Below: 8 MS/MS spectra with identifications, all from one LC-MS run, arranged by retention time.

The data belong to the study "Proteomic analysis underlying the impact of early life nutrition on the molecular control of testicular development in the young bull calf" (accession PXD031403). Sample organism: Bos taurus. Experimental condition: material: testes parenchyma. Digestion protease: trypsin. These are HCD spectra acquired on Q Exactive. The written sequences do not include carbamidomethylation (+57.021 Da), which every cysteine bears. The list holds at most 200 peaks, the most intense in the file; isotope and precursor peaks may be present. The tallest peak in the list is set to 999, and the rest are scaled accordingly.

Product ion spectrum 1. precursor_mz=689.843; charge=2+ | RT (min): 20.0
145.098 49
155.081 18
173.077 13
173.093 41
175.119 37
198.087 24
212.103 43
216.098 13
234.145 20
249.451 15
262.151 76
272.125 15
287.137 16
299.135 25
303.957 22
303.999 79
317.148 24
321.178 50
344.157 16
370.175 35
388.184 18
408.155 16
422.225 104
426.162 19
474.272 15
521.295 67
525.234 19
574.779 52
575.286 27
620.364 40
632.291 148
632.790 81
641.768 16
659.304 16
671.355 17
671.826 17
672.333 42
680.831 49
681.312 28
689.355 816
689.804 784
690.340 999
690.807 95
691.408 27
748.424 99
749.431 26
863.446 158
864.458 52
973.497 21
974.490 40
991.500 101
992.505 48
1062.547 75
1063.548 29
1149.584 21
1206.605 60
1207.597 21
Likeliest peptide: ATGSAQDGAVVTSSK (99%)
Mods: none
Stretches of unproven order: A1-T2, G8-A9, S14-K15
Assigned peaks: 145.098 (a2+) | 155.081 (b2-H2O+) | 173.093 (b2+) | 198.087 (int. GSA-H2O) | 212.103 (b3-H2O+) | 216.098 (int. GSA) | 234.145 (y2+) | 287.137 (int. SAQ) | 299.135 (b4-H2O+) | 317.148 (b4+) | 321.178 (y3+) | 344.157 (int. GSAQ) | 370.175 (b5-H2O+) | 388.184 (b5+) | 422.225 (y4+) | 521.295 (y5+) | 620.364 (y6+) | 748.424 (y8+) | 749.431 (y8+ M+1) | 863.446 (y9+) | 973.497 (y10-H2O+) | 974.490 (y10-NH3+) | 1062.547 (y11+) | 1063.548 (y11+ M+1) | 1149.584 (y12+) | 1206.605 (y13+)

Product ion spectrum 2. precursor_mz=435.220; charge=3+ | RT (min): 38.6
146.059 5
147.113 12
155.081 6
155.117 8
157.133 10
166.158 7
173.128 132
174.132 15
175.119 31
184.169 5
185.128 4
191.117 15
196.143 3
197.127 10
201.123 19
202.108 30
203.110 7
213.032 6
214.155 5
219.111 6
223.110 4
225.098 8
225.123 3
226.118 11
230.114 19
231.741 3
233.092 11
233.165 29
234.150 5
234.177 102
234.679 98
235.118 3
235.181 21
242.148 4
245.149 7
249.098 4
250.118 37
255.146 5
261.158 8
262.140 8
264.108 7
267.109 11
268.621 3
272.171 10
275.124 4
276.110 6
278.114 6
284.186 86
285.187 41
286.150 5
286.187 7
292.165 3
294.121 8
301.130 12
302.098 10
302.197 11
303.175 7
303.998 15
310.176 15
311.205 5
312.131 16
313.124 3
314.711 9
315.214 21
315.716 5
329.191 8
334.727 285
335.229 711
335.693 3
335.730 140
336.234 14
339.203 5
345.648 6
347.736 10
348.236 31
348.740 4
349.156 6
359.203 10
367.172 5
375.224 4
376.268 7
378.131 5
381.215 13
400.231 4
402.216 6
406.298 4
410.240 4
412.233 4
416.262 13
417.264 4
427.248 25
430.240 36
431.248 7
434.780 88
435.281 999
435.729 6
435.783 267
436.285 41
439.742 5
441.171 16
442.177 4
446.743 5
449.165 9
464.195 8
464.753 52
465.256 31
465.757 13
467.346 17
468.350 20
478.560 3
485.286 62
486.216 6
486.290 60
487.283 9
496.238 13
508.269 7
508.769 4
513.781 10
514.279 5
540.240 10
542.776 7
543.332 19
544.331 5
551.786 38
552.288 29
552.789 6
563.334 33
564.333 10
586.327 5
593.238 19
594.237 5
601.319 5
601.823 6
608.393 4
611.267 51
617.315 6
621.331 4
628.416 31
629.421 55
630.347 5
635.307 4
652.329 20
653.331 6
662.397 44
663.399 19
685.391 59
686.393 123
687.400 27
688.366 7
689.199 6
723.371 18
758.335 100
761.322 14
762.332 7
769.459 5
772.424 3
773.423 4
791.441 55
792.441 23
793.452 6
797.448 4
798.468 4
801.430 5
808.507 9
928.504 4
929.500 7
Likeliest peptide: YHYEPALASPR (90%)
Mods: none
From protein: Hyaluronan and proteoglycan link protein 3 (HAPLN3, A5PK97)
Taxon: Bos taurus
Stretches of unproven order: Y1-H2
Assigned peaks: 175.119 (y1+) | 255.146 (y2-NH3+) | 272.171 (y2+) | 301.130 (b2+) | 345.648 (b5++) | 359.203 (y3+) | 412.233 (y4-H2O+) | 430.240 (y4+) | 464.195 (b3+) | 543.332 (y5+) | 544.331 (y5+ M+1) | 593.238 (b4+) | 594.237 (b4+ M+1) | 652.329 (precursor++) | 761.322 (b6+) | 762.332 (b6+ M+1)

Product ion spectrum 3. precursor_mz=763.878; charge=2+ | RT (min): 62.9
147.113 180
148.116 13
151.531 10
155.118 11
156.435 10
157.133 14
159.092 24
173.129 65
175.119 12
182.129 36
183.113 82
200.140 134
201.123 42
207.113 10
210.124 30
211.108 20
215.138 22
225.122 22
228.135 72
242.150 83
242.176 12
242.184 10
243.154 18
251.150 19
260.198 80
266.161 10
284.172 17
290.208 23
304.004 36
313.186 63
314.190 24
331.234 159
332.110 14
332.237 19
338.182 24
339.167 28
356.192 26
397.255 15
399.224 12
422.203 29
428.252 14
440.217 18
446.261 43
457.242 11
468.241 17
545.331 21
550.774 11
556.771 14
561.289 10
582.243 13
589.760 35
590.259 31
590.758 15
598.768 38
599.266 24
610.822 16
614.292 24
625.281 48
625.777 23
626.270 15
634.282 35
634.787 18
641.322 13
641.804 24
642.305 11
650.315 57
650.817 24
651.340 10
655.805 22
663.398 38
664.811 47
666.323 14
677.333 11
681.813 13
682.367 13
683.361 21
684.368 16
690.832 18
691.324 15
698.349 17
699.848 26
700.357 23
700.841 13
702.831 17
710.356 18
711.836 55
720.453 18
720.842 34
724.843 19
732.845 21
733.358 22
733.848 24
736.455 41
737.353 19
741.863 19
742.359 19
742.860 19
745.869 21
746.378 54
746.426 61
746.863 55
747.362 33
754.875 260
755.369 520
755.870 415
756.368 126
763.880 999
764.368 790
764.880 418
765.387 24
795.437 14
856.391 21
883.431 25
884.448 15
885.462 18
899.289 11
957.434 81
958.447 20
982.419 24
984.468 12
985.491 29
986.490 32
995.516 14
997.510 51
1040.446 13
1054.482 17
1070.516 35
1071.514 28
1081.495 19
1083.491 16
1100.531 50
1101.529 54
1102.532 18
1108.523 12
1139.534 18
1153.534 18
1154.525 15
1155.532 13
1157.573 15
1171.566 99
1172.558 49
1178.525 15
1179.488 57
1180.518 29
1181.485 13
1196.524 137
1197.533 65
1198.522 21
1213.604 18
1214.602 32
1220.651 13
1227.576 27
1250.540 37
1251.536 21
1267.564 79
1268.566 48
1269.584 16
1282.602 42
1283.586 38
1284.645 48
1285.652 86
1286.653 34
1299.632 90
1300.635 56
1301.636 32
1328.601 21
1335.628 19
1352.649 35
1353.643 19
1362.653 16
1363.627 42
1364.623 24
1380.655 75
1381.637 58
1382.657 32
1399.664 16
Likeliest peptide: QVQTLTCEVDALK + a sodium ion in place of a proton (+21.982 Da) (site open) (90%)
From protein: Vimentin (VIM, P48616)
Taxon: Bos taurus
Assigned peaks: 147.113 (y1+) | 148.116 (y1+ M+1) | 200.140 (a2+) | 210.124 (b2-H2O+) | 211.108 (b2-NH3+) | 215.138 (int. TL) | 228.135 (b2+) | 242.184 (y2-H2O+) | 260.198 (y2+) | 331.234 (y3+) | 332.237 (y3+ M+1) | 338.182 (b3-H2O+) | 339.167 (b3-NH3+) | 356.192 (b3+) | 399.224 (int. VDAL) | 428.252 (y4-H2O+) | 440.217 (b4-NH3+) | 446.261 (y4+) | 457.242 (b4+) | 545.331 (y5+) | 641.804 (y11-NH3++) | 642.305 (y11-NH3++ M+1) | 650.315 (y11++) | 650.817 (y11++ M+1) | 699.848 (y12++) | 754.875 (precursor-H2O++) | 755.369 (precursor-NH3++) | 755.870 (precursor-NH3++ M+1) | 756.368 (precursor-NH3++ M+2) | 763.880 (precursor++) | 856.391 (y7+) | 957.434 (y8+) | 1070.516 (y9+) | 1071.514 (y9+ M+1) | 1081.495 (b9+) | 1171.566 (y10+) | 1179.488 (b10-NH3+) | 1196.524 (b10+) | 1197.533 (b10+ M+1) | 1250.540 (b11-NH3+) | 1251.536 (b11-NH3+ M+1) | 1267.564 (b11+) | 1268.566 (b11+ M+1) | 1282.602 (y11-NH3+) | 1299.632 (y11+) | 1300.635 (y11+ M+1) | 1301.636 (y11+ M+2) | 1352.649 (a12+) | 1353.643 (a12+ M+1) | 1363.627 (b12-NH3+) | 1364.623 (b12-NH3+ M+1) | 1380.655 (b12+)

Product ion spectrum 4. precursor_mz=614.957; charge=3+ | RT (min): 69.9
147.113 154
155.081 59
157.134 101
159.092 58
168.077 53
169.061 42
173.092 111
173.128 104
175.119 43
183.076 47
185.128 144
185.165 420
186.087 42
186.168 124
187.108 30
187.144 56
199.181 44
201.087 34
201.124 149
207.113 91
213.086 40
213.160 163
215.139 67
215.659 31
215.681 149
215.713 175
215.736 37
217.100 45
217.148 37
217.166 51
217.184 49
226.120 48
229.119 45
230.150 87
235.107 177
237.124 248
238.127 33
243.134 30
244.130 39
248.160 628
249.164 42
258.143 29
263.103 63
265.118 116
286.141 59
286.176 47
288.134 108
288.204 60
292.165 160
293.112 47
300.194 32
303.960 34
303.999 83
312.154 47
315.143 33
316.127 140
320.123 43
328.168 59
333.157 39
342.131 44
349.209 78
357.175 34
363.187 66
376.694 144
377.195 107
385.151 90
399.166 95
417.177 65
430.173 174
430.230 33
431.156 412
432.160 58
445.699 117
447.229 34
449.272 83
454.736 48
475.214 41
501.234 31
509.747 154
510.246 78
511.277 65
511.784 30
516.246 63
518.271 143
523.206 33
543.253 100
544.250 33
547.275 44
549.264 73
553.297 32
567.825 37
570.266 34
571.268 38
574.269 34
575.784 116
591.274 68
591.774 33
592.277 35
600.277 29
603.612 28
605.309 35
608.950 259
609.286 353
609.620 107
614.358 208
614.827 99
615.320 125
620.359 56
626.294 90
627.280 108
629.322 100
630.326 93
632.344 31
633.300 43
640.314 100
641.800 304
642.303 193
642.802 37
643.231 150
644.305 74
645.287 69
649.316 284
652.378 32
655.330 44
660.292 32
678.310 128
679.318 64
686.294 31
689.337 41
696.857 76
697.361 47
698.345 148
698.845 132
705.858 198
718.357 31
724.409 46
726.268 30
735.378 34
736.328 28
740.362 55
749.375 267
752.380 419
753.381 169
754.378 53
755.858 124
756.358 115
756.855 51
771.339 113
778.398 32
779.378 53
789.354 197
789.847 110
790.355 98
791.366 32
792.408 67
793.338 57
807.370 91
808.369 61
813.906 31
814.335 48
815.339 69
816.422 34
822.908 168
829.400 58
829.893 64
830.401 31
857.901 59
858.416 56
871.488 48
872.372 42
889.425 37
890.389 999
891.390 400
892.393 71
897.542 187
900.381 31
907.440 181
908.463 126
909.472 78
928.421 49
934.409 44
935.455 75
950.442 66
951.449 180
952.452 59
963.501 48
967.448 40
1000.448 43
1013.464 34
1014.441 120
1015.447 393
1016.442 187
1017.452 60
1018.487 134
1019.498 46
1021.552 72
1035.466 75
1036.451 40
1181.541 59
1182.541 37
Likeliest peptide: QGFDITYKPDEWDTK (99%)
Mods: none
From protein: Alpha-mannosidase (MAN2A1, F1N7T2)
Taxon: Bos taurus
Stretches of unproven order: none
Assigned peaks: 147.113 (y1+) | 159.092 (imm(W)) | 168.077 (b2-H2O+) | 169.061 (b2-NH3+) | 173.092 (y3-H2O++) | 186.087 (b2+) | 187.144 (int. IT-CO) | 201.124 (int. DI-CO) | 213.086 (int. PD) | 215.139 (int. IT) | 229.119 (int. DI) | 230.150 (y2-H2O+) | 235.107 (int. FD-CO) | 237.124 (int. TY-CO) | 238.127 (int. TY-CO M+1) | 248.160 (y2+) | 249.164 (y2+ M+1) | 263.103 (int. FD) | 265.118 (int. TY) | 292.165 (int. YK) | 315.143 (b3-H2O+) | 316.127 (b3-NH3+) | 320.123 (int. GFD) | 333.157 (b3+) | 342.131 (int. PDE) | 363.187 (y3+) | 430.173 (b4-H2O+) | 431.156 (b4-NH3+) | 432.160 (b4-NH3+ M+1) | 445.699 (y7++) | 501.234 (y8-NH3++) | 509.747 (y8++) | 510.246 (y8++ M+1) | 543.253 (b5-H2O+) | 549.264 (y4+) | 574.269 (b10-H2O++) | 591.274 (y9++) | 591.774 (y9++ M+1) | 592.277 (y9++ M+2) | 608.950 (precursor-H2O+++) | 609.286 (precursor-NH3+++) | 609.620 (precursor-NH3+++ M+1) | 641.800 (y10++) | 642.303 (y10++ M+1) | 642.802 (y10++ M+2) | 644.305 (b6-H2O+) | 645.287 (b6-NH3+) | 660.292 (y5-H2O+) | 678.310 (y5+) | 679.318 (y5+ M+1) | 689.337 (y11-H2O++) | 698.345 (y11++) | 698.845 (y11++ M+1) | 755.858 (y12++) | 756.358 (y12++ M+1) | 756.855 (y12++ M+2) | 789.354 (b13-H2O++) | 793.338 (y6+) | 807.370 (b7-H2O+) | 808.369 (b7-H2O+ M+1) | 829.400 (y13++) | 857.901 (y14++) | 872.372 (y7-H2O+) | 890.389 (y7+) | 891.390 (y7+ M+1) | 892.393 (y7+ M+2) | 935.455 (b8-H2O+) | 1018.487 (y8+) | 1019.498 (y8+ M+1) | 1181.541 (y9+) | 1182.541 (y9+ M+1)

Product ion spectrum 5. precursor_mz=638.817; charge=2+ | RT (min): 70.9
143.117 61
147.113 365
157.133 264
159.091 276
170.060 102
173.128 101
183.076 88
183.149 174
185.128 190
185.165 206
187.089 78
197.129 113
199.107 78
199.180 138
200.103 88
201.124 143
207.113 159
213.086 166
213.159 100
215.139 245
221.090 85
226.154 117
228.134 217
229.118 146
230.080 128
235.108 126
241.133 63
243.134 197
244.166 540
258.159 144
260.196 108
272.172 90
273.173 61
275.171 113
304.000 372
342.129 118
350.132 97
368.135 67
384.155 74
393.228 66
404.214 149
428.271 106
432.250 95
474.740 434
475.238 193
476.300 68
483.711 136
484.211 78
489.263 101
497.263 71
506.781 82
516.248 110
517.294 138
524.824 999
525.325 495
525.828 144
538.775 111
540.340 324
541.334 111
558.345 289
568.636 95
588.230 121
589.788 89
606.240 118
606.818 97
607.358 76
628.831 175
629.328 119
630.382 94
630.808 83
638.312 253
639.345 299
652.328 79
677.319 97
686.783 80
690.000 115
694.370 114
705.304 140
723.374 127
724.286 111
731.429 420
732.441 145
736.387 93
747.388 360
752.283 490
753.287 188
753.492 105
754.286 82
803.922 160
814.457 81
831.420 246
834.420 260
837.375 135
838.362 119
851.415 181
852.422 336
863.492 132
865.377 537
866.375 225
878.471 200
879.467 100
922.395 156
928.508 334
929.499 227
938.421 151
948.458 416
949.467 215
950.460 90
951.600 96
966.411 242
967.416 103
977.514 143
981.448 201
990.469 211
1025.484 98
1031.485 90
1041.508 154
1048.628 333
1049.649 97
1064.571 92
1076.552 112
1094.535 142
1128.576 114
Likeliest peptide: FSYM[Oxidation]TIIEGAK with an M+1 precursor (90%)
Mods: oxidation on M4
From protein: Tyrosine-protein phosphatase non-receptor type (PTPN2, A0AAA9TAZ9)
Taxon: Bos taurus
Stretches of unproven order: G9-A10
Assigned peaks: 147.113 (y1+) | 201.124 (y2-NH3+) | 207.113 (a2+) | 235.108 (b2+) | 275.171 (y3+) | 404.214 (y4+) | 517.294 (y5+) | 630.382 (y6+) | 731.429 (y7+) | 878.471 (y8+) | 879.467 (y8+ M+1) | 1128.576 (y10+)

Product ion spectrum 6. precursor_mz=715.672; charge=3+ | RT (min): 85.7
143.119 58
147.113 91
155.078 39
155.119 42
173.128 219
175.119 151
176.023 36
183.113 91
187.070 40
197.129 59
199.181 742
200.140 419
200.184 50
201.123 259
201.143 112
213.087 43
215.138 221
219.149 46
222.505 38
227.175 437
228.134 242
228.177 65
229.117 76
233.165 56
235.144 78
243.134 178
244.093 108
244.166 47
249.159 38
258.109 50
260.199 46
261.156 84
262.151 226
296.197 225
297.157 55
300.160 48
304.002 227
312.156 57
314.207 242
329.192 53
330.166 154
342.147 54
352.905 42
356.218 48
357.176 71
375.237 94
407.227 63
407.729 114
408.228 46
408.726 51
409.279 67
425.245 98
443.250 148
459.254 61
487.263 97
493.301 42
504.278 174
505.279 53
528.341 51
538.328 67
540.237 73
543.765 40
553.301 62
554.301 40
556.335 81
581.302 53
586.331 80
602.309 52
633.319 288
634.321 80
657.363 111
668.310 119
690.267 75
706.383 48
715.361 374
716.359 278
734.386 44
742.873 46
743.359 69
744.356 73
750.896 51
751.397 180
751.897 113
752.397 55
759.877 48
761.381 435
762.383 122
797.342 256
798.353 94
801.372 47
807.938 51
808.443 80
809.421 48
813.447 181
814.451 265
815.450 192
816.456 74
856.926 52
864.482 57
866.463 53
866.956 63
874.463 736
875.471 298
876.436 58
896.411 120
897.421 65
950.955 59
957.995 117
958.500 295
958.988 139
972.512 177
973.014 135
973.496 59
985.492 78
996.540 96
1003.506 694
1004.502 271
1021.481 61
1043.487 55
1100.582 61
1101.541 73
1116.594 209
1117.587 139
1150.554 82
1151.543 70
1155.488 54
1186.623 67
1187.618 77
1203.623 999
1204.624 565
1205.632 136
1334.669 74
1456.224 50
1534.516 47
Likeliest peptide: EIISTIEGEEFVEQYDSR with an M+1 precursor (85%)
Mods: none
From protein: Interferon-induced GTP-binding protein Mx1 (MX1, P79135)
Taxon: Bos taurus
Stretches of unproven order: E1-I2, T5-E10, E13-Q14, Y15-D16
Assigned peaks: 175.119 (y1+) | 215.138 (a2+) | 243.134 (b2+) | 262.151 (y2+) | 356.218 (b3+) | 443.250 (b4+) | 540.237 (y4+) | 797.342 (y6+) | 896.411 (y7+) | 897.421 (y7+ M+1) | 1043.487 (y8+) | 1155.488 (y9-NH3+)

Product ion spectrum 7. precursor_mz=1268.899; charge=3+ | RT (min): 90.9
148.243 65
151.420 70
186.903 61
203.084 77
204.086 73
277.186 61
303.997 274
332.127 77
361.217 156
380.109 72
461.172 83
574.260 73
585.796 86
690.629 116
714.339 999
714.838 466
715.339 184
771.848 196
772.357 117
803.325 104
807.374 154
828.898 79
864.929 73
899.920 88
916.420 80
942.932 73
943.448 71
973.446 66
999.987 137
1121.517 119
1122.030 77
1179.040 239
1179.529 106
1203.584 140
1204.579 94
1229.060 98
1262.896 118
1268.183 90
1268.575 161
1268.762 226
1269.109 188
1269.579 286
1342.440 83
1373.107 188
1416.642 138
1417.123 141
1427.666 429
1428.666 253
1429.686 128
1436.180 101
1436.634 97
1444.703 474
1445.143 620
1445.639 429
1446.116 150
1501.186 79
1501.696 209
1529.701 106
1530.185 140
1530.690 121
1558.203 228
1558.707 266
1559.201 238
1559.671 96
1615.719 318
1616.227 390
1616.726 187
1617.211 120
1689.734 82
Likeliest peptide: AMEELDGGLGSCQVDEDLSALADPCPSRPQEDSVR with an M+1 precursor (99%)
Mods: only the fixed ones
From protein: Junctional sarcoplasmic reticulum protein 1 (JSRP1, Q2YDF7)
Taxon: Bos taurus
Stretches of unproven order: A1-M2, S11-V14, E16-L18, S19-L21, P24-C25, P26-D32, S33-R35
Assigned peaks: 203.084 (b2+) | 332.127 (b3+) | 361.217 (y3+) | 461.172 (b4+) | 574.260 (b5+) | 585.796 (y10++) | 714.339 (y12++) | 714.838 (y12++ M+1) | 715.339 (y12++ M+2) | 771.848 (y13++) | 803.325 (b8+) | 807.374 (y14++) | 916.420 (b9+) | 942.932 (y17++) | 973.446 (b10+) | 1121.517 (y20++) | 1179.040 (y21++) | 1262.896 (precursor-NH3+++) | 1427.666 (y12+) | 1428.666 (y12+ M+1) | 1501.186 (y27++) | 1501.696 (y27++ M+1) | 1529.701 (y28++) | 1558.203 (y29++) | 1558.707 (y29++ M+1) | 1559.201 (y29++ M+2) | 1615.719 (y30++) | 1616.227 (y30++ M+1) | 1616.726 (y30++ M+2)

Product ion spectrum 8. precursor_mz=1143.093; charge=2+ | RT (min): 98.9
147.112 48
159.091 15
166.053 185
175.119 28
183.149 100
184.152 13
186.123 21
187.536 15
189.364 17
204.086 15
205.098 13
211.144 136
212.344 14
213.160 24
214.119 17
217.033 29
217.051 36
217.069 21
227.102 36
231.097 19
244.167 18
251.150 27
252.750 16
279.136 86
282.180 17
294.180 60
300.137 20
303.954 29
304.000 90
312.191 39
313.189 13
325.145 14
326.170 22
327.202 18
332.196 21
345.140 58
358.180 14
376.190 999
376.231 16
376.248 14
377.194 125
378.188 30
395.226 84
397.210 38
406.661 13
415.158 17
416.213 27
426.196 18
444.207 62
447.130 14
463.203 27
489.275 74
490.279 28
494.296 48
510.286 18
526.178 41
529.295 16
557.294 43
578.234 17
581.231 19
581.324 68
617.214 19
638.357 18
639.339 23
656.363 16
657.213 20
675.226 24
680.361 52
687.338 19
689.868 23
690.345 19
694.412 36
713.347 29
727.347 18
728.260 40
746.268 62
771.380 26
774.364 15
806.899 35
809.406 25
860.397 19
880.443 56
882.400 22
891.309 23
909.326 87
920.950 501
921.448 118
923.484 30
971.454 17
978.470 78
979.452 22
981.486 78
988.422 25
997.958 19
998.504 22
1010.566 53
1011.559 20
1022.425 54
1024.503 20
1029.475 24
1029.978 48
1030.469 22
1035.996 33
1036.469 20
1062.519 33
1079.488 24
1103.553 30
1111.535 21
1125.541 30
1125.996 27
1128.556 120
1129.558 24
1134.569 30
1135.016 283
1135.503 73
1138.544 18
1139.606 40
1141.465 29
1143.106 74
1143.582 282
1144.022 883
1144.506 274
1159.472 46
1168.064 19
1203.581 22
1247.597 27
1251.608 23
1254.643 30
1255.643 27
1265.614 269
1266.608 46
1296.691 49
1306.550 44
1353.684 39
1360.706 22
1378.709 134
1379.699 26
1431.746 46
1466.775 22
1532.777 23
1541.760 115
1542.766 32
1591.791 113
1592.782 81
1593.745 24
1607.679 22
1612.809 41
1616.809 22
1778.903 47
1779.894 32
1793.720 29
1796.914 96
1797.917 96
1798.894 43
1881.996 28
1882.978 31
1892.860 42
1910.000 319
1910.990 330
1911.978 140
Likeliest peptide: TENVLVDEPLIHATTYIPLM[Oxidation] (85%); alternatively TENVLVDEPLIHATTYIP[Oxidation]LM (10%)
Positional isomers that this scan does not fully resolve.
Mods: oxidation on M20
From protein: Kinectin 1 (KTN1, A0AAA9SFW6)
Taxon: Bos taurus
Stretches of unproven order: T1-E2, E8-I11, T15-Y16
Assigned peaks (best match): 166.053 (y1+) | 231.097 (b2+) | 279.136 (y2+) | 312.191 (y3-CH4SO+) | 327.202 (int. NVL) | 345.140 (b3+) | 358.180 (y3-H2O+) | 376.190 (y3+) | 377.194 (y3+ M+1) | 416.213 (a4+) | 426.196 (b4-H2O+) | 444.207 (b4+) | 489.275 (y4+) | 490.279 (y4+ M+1) | 529.295 (a5+) | 557.294 (b5+) | 638.357 (b6-H2O+) | 639.339 (b6-NH3+) | 656.363 (b6+) | 771.380 (b7+) | 1062.519 (y9+) | 1134.569 (precursor-NH3++) | 1360.706 (b12+) | 1431.746 (b13+) | 1532.777 (b14+) | 1616.809 (b15-NH3+) | 1778.903 (b16-H2O+) | 1779.894 (b16-H2O+ M+1) | 1796.914 (b16+) | 1797.917 (b16+ M+1) | 1881.996 (a17+) | 1910.000 (b17+) | 1910.990 (b17+ M+1) | 1911.978 (b17+ M+2)